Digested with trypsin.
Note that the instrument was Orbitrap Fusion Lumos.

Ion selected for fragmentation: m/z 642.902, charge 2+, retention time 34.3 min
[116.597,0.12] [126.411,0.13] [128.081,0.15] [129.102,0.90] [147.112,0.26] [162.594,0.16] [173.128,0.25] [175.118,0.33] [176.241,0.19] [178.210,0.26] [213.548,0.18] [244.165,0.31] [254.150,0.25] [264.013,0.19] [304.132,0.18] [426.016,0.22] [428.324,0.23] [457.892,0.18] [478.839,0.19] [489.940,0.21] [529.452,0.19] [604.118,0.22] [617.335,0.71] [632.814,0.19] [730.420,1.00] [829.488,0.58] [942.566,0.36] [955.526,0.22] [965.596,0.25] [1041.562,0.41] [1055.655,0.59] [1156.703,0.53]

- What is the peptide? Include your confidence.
  KTLLVLGGSLGAR
Certainty: secure

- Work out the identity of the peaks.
  175.12 y1 | 617.34 y7 | 730.42 y8 | 829.49 y9 | 942.57 y10 | 965.60 b10-NH3 | 1055.66 y11 | 1156.70 y12

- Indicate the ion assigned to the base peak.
  m/z 730.420: y8, the last 8 residues (LGGSLGAR), charge 1+.

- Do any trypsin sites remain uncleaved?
  1 left uncut: after K1.